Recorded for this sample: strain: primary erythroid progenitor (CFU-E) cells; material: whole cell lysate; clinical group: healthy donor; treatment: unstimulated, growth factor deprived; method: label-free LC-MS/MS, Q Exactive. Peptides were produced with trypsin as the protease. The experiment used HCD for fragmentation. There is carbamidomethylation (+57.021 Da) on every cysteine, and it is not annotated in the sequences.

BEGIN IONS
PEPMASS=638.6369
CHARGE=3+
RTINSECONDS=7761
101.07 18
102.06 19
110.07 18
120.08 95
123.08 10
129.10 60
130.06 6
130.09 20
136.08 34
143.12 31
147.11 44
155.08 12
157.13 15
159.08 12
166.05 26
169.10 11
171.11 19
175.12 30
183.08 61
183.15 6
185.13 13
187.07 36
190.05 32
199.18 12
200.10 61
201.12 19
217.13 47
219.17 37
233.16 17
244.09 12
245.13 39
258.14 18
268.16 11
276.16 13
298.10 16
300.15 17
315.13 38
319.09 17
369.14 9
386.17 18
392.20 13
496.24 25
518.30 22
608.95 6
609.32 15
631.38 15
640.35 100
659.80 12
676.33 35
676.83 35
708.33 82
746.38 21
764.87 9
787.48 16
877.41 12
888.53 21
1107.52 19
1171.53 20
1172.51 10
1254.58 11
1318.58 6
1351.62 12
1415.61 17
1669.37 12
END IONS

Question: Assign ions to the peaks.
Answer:
147.11 y(1) +K
276.16 y(2) +E
496.24 y(4) +GY
609.32 y(5) +L
746.38 y(6) +H
877.41 y(7) +M
1171.53 y(9) +FM[Oxidation]
1318.58 y(10) +F
659.80 y(10)(2+)
708.33 y(11)(2+) +P
764.87 y(12)(2+) +L
200.10 b(2) +AQ
315.13 b(3) +D
386.17 b(4) +A
129.10 y(1)-18
130.09 y(1)-17
258.14 y(2)-18
1107.52 y(9)-64
676.33 y(11)-64(2+)
183.08 b(2)-17
298.10 b(3)-17
369.14 b(4)-17
143.12 LG-28 internal
157.13 AL-28 internal
159.08 DA-28 internal
171.11 LG internal
185.13 AL internal
187.07 DA internal
217.13 PF-28 internal
244.09 QD internal
245.13 PF internal
300.15 DAL internal
392.20 PFF internal
101.07 imm Q
102.06 imm E
110.07 imm H
120.08 imm F
136.08 imm Y
676.83 y(11)-64(2+) isotope

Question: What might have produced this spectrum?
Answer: AQDALPFFM[Oxidation]MHLGYEK
Est. probability: 90%
Alternative assignments: AQDALPFFMM[Oxidation]HLGYEK 10%
Positional isomers that this scan does not fully resolve.

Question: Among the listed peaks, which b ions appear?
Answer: b2, b3 and b4.